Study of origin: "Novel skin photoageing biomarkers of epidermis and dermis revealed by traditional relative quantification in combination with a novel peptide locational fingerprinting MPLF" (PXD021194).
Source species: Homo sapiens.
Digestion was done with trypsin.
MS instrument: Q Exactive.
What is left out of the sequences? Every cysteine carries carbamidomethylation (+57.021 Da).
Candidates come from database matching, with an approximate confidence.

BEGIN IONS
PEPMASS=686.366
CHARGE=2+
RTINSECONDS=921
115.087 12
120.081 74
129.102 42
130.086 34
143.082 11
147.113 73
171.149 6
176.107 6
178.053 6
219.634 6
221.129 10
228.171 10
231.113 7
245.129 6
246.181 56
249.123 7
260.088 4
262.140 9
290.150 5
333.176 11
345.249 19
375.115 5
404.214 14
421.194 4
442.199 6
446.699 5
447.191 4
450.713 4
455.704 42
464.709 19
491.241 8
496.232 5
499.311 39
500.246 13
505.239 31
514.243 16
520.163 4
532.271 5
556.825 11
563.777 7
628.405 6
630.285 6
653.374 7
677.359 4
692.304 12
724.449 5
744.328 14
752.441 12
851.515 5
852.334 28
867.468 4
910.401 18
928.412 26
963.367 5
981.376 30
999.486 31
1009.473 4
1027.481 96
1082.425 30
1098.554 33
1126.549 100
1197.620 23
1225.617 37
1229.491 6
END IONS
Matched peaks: 147.113 (y1 +K); 246.181 (y2 +V); 345.249 (y3 +V); 628.405 (y6 +PSV); 499.311 (y9(2+) +VRN); 556.825 (y10(2+) +D); 260.088 (b3 +SGD); 375.115 (b4 +D); 630.285 (b6 +VR); 744.328 (b7 +N); 421.194 (b8(2+) +P); 928.412 (b9 +S); 464.709 (b9(2+)); 1027.481 (b10 +V); 514.243 (b10(2+)); 1126.549 (b11 +V); 563.777 (b11(2+)); 1225.617 (b12 +V); 129.102 (y1-H2O); 130.086 (y1-NH3); 228.171 (y2-H2O); 910.401 (b9-H2O); 455.704 (b9-H2O(2+)); 1009.473 (b10-H2O); 505.239 (b10-H2O(2+)); 999.486 (a10); 1098.554 (a11); 1197.620 (a12); 677.359 (parent-H2O(2+))
Suggested sequence: SGDDVRNPSVVVK - secure, 99%
Formula: C57H98N18O21
Theoretical neutral mass: 1370.7154 Da
Protein: Collagen alpha-3(VI) chain (COL6A3, P12111)
Species: Homo sapiens
Measured neutral mass: 1370.717 Da
Stretches of unproven order: S1-D3, V5-R6